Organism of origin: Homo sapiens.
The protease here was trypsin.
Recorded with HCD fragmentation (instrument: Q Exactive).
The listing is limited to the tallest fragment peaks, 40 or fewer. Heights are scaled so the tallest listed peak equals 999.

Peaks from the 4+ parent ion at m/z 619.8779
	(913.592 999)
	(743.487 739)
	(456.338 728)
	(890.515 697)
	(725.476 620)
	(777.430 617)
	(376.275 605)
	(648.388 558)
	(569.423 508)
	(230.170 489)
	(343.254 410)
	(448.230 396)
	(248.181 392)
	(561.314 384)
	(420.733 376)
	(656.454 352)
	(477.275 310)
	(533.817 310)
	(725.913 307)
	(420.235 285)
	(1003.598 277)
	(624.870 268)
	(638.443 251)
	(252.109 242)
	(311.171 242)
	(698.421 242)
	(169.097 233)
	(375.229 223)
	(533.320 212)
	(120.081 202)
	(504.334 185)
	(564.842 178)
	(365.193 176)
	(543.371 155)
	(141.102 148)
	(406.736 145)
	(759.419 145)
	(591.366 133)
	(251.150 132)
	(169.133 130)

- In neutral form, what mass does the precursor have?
  A neutral mass of 2475.482 Da follows from (m/z − 1.00728) × 4.

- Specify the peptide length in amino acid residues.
  The peptide is 19 residues long.

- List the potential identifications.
  1. (tmt)-LLLSSLGIPVNHLIEGSQK(tmt) | very high

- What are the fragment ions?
  376.275 is y1 | 504.334 is y2 | 591.366 is y3 | 648.388 is y4 | 777.430 is y5 | 890.515 is y6 | 1003.598 is y7 | 725.913 is y11++ | 343.254 is b1 | 456.338 is b2 | 569.423 is b3 | 656.454 is b4 | 743.487 is b5 | 913.592 is b7 | 759.419 is y5-H2O | 638.443 is b4-H2O | 725.476 is b5-H2O | 251.150 is int HL | 252.109 is int NH | 311.171 is int PVN | 365.193 is int NHL | 448.230 is int PVNH | 561.314 is int PVNHL | 230.170 is intact tag

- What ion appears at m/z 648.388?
  The annotation at m/z 648.388 is y4, which stands for the last 4 residues (GSQK), charge 1+.

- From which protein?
  Secretoglobin family 3A member 1 (SCGB3A1, Q96QR1), residues 59 to 77.